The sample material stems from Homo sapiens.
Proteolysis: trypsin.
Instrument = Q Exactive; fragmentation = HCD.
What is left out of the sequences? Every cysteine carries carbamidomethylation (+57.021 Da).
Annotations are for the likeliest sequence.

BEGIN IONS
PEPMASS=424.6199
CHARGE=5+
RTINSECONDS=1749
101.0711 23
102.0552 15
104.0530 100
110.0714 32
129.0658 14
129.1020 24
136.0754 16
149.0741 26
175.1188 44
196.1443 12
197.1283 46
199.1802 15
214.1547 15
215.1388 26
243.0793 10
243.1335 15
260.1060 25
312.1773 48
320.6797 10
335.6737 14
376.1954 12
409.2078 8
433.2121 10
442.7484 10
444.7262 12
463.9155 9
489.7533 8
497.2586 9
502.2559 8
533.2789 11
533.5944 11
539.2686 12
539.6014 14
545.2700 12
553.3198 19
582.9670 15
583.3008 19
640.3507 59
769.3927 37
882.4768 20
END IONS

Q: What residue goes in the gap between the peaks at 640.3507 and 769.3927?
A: The match is glutamate (E): gap 129.0420, residue mass 129.0426.

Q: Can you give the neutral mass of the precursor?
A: First m/z − 1.00728, then × 5: 2118.063 Da.

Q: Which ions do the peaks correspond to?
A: 175.12 = y_1 +R; 312.18 = y_2 +H; 553.32 = y_4 +QL; 640.35 = y_5 +S; 320.68 = y_5++; 769.39 = y_6 +E; 882.48 = y_7 +L; 463.92 = y_11+++; 502.26 = y_12+++ +D; 545.27 = y_13+++ +E; 582.97 = y_14+++ +L; 260.11 = b_2 +MQ; 376.20 = y_6-H2O++; 497.26 = y_8-NH3++; 243.08 = b_2-NH3; 215.14 = int LE-CO; 243.13 = int LE; 101.07 = Imm-Q; 102.06 = Imm-E; 104.05 = Imm-M; 110.07 = Imm-H; 583.30 = y_14+++ M+1

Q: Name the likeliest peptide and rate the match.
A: MQILEDHNKQLESQLHR
Certainty: 99%

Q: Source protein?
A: Dystrophin (DMD, P11532), residues 3576 to 3592; number of other genes with the same peptide: 1.

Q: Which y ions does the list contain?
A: y1, y2, y4, y5, y6, y7, y11, y12, y13 and y14.

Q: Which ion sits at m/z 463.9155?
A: It is y_11+++ at m/z 463.9155: the last 11 residues (HNKQLESQLHR), charge 3+.